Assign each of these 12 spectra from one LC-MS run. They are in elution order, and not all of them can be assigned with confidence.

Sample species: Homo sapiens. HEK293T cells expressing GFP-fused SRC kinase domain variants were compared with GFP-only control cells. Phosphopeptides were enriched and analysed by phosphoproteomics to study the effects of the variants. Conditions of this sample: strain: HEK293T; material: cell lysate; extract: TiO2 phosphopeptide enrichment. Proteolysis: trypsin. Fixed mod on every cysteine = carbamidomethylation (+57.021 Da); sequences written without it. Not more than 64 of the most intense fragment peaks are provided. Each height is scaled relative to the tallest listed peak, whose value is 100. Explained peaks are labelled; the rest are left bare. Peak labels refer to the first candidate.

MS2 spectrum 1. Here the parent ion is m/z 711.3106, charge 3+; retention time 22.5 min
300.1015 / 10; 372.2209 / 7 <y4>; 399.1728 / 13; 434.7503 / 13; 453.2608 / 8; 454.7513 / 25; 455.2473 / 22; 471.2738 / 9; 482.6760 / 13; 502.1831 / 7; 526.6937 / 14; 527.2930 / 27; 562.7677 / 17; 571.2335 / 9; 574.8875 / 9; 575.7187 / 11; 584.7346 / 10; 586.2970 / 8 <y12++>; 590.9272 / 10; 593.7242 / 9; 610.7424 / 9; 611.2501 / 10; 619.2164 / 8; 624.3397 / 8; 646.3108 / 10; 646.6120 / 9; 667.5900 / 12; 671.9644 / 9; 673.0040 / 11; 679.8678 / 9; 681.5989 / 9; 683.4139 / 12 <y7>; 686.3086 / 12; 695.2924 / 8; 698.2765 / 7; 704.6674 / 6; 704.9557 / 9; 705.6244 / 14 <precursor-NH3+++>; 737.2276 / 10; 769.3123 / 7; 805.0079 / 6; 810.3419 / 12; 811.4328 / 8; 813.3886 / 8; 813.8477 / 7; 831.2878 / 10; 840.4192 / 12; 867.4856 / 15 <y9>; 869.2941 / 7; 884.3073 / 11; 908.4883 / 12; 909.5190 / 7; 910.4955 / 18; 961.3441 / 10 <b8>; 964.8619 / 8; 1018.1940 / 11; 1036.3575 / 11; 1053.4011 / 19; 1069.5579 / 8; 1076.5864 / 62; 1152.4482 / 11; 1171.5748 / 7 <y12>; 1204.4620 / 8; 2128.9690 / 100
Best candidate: KVSSS(+79.97)S(+79.97)PQSGCPSPTIPAGK (20%); or KVSS(+79.97)SS(+79.97)PQSGCPSPTIPAGK (15%); or KVS(+79.97)SSS(+79.97)PQSGCPSPTIPAGK (15%)
Precursor neutral mass: 2130.910 Da

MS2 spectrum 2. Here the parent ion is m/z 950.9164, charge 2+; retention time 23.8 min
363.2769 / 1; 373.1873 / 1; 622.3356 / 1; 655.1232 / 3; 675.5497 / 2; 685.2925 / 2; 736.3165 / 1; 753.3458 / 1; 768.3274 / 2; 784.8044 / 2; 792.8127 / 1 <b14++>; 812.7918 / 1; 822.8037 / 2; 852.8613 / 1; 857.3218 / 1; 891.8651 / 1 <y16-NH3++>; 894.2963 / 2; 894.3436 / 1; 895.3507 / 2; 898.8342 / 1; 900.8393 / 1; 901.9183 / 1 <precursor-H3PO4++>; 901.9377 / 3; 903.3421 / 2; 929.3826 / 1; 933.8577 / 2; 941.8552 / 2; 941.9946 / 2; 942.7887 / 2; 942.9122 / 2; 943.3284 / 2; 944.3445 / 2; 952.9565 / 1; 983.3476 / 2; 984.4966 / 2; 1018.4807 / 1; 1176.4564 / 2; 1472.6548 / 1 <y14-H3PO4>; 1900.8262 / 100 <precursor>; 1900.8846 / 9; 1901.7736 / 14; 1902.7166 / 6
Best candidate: TTKS(+79.97)PSDSGYSYETIGK (30%); or TTKSPSDSGYS(+79.97)YETIGK (5%); or TTKSPSDS(+79.97)GYSYETIGK (5%); or TTKSPS(+79.97)DSGYSYETIGK (5%)
Precursor neutral mass: 1899.818 Da

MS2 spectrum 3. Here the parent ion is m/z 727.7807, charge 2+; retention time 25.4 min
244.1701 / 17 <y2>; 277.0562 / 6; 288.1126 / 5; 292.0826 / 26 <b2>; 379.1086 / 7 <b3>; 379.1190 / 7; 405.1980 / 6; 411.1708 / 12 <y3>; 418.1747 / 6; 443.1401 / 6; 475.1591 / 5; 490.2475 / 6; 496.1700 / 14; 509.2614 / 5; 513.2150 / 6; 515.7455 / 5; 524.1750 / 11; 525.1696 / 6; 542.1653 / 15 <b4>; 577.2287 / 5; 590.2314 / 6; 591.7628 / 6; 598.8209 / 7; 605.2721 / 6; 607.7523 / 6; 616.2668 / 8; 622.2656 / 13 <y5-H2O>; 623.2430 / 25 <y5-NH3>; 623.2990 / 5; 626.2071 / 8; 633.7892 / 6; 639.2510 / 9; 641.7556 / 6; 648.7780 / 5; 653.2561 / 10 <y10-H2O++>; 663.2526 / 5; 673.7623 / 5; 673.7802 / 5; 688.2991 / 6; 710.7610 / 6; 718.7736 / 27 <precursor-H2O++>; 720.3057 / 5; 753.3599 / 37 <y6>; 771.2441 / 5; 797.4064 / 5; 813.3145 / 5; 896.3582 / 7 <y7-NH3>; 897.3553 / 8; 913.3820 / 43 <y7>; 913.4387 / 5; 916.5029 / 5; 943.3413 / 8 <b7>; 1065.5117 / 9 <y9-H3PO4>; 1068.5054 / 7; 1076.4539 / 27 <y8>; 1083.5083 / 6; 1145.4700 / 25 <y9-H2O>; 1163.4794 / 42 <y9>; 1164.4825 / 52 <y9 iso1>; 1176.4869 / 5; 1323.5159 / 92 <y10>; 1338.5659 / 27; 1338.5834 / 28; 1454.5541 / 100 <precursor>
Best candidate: MCSYCLQTS(+79.97)PK (98%)
Monoisotopic mass: 1453.5441 Da | Explained intensity: 65% | Protein's organism: Homo sapiens | Precursor neutral mass: 1453.547 Da

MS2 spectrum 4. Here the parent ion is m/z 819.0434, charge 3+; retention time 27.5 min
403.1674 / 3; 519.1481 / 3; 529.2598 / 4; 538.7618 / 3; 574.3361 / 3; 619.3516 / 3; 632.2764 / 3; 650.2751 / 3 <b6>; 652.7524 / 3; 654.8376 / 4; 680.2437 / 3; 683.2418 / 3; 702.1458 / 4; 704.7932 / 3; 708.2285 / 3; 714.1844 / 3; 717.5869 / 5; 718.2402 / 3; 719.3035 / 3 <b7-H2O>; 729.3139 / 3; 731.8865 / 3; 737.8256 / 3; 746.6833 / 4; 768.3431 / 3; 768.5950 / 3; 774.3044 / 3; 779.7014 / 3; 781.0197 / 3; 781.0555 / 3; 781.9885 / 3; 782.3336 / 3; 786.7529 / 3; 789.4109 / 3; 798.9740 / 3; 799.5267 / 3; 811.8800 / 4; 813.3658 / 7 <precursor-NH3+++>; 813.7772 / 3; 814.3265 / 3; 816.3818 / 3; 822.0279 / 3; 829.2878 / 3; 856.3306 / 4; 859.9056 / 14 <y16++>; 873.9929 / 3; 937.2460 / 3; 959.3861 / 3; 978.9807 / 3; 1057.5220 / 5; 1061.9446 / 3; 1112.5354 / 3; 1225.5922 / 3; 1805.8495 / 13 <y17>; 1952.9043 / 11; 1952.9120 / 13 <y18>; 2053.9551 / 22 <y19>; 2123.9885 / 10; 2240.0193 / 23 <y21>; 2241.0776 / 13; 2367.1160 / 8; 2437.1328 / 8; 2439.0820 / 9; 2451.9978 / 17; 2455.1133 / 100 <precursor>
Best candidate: SQDATFSPGSEQAEKS(+79.97)PGPIVSR (45%); or SQDATFSPGSEQAEKSPGPIVS(+79.97)R (15%)
Precursor neutral mass: 2454.108 Da

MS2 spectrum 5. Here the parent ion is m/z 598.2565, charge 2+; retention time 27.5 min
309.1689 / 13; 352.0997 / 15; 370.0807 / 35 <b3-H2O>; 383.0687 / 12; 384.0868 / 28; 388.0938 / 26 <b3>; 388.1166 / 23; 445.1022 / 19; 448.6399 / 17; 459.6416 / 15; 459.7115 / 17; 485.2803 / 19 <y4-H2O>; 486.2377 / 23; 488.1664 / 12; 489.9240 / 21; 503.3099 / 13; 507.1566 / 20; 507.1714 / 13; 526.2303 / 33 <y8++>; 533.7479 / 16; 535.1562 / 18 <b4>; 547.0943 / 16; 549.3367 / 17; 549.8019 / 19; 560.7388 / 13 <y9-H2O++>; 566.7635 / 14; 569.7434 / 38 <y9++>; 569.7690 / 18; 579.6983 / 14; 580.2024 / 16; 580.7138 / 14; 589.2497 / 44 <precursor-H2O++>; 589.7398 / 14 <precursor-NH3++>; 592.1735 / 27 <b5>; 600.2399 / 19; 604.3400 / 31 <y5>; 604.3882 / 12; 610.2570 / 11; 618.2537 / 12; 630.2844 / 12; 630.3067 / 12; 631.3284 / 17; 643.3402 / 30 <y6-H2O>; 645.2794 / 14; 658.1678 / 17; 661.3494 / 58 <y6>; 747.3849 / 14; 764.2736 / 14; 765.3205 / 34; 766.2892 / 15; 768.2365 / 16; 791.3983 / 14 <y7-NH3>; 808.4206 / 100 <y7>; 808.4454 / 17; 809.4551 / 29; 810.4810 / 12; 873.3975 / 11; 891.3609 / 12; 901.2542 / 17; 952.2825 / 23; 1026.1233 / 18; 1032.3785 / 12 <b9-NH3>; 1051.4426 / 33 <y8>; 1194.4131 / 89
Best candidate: GSY(+79.97)FGTENLK (99%)
Monoisotopic mass: 1194.4958 Da | Explained intensity: 39% | Protein's organism: Homo sapiens | Precursor neutral mass: 1194.498 Da

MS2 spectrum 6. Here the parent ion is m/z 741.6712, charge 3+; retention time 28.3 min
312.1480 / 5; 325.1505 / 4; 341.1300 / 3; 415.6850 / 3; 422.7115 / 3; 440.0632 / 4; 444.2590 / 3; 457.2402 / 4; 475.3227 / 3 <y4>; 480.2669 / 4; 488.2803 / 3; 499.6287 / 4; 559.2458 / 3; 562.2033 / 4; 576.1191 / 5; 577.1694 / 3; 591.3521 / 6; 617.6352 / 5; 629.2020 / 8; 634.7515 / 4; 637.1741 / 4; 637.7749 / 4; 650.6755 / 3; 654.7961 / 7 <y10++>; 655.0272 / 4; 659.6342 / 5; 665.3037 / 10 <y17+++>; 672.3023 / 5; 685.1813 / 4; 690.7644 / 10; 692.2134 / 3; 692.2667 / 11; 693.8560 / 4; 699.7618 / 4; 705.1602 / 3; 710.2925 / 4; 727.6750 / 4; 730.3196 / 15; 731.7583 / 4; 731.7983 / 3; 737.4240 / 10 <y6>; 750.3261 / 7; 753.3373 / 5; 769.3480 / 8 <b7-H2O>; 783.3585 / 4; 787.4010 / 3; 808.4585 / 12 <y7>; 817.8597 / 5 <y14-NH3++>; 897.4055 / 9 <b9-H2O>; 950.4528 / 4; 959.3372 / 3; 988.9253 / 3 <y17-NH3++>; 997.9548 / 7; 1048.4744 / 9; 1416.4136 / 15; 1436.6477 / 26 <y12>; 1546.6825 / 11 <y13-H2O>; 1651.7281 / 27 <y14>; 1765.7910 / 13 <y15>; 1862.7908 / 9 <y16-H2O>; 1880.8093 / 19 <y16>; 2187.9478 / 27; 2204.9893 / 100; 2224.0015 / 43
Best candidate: QTIDNSQGAY(+79.97)QEAFDISKK (90%)
Monoisotopic mass: 2221.9893 Da | Explained intensity: 30% | Protein's organism: Homo sapiens | Precursor neutral mass: 2221.992 Da

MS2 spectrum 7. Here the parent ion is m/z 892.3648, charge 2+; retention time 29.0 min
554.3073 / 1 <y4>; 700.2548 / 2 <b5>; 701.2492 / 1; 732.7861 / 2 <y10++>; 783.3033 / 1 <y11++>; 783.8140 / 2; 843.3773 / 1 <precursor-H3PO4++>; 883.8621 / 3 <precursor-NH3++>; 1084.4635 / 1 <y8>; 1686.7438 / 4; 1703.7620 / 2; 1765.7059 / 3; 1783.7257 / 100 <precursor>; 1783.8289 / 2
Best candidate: AFTHY(+79.97)STY(+79.97)VLHER (65%); or AFTHY(+79.97)S(+79.97)TYVLHER (15%); or AFTHY(+79.97)ST(+79.97)YVLHER (10%)
Protein's organism: Homo sapiens | Precursor neutral mass: 1782.715 Da

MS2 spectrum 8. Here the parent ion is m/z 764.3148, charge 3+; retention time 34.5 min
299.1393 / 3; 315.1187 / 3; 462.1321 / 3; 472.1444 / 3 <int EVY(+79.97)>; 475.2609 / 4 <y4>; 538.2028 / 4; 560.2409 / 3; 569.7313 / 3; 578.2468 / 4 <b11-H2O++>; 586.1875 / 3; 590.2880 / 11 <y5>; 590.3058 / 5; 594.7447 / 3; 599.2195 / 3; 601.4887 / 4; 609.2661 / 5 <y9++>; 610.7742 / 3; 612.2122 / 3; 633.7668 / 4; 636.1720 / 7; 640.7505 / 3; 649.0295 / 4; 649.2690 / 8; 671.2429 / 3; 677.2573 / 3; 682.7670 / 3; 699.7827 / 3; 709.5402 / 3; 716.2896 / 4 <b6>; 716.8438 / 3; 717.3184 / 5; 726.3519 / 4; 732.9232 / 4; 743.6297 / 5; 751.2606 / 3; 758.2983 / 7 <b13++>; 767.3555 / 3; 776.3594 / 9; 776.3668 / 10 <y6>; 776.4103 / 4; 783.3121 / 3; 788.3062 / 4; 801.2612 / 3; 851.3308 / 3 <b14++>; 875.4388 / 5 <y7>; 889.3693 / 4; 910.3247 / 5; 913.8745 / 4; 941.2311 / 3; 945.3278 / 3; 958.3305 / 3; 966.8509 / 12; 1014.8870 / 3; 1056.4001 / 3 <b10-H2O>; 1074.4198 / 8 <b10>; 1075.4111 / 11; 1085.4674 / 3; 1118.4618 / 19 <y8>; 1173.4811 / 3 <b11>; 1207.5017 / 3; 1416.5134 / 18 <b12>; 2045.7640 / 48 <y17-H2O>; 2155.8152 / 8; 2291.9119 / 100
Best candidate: KVY(+79.97)ASSGDGEVY(+79.97)VWDVNSR (90%)
Monoisotopic mass: 2289.9345 Da | Explained intensity: 34% | Protein's organism: Homo sapiens | Precursor neutral mass: 2289.923 Da

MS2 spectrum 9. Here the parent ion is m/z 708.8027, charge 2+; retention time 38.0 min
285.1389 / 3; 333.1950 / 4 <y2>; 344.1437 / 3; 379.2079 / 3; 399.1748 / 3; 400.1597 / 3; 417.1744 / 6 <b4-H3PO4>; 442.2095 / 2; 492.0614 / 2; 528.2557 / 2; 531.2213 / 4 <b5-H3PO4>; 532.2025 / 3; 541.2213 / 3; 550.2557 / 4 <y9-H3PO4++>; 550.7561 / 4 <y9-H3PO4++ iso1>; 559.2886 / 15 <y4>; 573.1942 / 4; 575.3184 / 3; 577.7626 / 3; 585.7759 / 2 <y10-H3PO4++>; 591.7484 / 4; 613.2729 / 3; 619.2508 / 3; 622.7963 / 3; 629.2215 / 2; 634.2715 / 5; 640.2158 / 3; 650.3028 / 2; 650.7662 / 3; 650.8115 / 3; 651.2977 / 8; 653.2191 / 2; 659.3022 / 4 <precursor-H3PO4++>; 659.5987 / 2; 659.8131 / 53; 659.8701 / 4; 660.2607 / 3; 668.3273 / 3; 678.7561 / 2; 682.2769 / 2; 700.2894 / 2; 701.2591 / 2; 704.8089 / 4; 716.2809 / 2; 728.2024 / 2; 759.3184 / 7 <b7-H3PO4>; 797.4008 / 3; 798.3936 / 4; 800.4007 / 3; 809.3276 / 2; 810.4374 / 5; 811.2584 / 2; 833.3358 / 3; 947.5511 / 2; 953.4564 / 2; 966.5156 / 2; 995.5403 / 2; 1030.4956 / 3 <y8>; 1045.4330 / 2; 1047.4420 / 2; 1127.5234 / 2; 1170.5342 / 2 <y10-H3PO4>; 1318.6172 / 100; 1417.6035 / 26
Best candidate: FAS(+79.97)ENDLPEWK picked at isotope +1 (90%)
Monoisotopic mass: 1414.5806 Da | Explained intensity: 14% | Precursor neutral mass: 1415.591 Da (M+1 peak)

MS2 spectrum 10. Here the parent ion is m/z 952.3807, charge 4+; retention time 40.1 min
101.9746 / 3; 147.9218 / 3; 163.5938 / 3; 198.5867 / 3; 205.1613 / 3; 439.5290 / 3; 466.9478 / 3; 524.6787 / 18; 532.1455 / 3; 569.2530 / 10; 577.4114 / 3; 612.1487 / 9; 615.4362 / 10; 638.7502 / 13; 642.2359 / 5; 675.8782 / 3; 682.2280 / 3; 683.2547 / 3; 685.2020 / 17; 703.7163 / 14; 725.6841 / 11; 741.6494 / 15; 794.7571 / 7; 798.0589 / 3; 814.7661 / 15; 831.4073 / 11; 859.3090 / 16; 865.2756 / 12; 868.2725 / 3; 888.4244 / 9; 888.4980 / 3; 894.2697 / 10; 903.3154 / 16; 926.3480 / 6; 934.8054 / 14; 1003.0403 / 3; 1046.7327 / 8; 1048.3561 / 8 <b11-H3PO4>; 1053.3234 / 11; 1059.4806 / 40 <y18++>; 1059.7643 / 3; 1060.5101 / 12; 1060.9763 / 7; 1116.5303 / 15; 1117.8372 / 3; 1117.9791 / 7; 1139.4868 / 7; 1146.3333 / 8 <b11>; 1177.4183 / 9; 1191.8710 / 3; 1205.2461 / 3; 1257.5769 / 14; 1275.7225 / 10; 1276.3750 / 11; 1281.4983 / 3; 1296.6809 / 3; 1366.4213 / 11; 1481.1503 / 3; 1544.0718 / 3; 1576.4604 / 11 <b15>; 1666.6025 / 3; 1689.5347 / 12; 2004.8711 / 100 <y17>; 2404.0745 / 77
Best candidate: M(+15.99)ES(+79.97)EGGADDSAEEGDLLDDDDNEDRGDDQLELIK (40%); or M(+15.99)ESEGGADDS(+79.97)AEEGDLLDDDDNEDRGDDQLELIK (20%)
Precursor neutral mass: 3805.494 Da

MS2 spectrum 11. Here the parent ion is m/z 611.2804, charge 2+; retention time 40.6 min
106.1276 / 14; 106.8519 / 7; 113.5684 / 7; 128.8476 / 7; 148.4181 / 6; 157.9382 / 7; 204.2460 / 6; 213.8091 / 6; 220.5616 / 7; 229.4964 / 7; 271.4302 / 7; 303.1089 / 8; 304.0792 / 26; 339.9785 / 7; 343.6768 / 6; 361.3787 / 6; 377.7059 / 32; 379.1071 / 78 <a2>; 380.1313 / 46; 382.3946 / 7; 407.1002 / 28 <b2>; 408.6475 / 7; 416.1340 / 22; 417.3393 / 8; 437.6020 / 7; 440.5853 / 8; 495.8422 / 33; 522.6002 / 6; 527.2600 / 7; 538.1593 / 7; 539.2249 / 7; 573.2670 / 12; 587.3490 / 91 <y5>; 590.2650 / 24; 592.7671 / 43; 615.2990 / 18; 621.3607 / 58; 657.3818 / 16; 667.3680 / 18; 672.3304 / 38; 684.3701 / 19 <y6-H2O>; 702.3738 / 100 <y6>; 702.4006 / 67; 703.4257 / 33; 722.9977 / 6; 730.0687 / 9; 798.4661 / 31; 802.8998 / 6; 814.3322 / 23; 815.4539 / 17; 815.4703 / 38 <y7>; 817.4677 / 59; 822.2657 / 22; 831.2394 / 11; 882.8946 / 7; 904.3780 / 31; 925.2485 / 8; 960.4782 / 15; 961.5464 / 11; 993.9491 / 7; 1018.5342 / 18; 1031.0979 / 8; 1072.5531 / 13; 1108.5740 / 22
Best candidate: YY(+79.97)IDADLLR (65%); or Y(+79.97)YIDADLLR (25%)
Protein's organism: Homo sapiens | Precursor neutral mass: 1220.546 Da

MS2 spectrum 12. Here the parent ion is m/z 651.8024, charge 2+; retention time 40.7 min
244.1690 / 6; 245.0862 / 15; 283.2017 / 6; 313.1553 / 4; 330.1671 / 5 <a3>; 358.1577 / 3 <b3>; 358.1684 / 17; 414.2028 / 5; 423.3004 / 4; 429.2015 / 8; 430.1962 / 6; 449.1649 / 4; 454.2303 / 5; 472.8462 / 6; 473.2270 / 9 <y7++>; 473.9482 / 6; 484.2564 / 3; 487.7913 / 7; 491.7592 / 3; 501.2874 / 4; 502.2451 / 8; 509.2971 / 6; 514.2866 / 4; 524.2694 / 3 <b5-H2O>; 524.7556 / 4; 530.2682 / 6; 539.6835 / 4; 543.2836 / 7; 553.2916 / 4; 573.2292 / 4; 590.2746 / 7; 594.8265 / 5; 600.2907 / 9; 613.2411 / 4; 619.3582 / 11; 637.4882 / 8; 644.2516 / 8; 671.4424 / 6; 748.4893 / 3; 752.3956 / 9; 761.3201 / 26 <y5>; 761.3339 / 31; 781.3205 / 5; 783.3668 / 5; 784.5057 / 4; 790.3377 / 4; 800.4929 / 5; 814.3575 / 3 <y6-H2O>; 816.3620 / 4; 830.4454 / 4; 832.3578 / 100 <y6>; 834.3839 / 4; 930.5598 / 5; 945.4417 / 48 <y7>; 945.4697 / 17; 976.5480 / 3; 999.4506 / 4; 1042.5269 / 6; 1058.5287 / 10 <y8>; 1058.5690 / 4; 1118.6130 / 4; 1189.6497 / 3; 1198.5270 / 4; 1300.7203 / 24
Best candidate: DELIAY(+79.97)ELTR (90%)
Monoisotopic mass: 1301.5904 Da | Explained intensity: 36% | Protein's organism: Homo sapiens | Precursor neutral mass: 1301.590 Da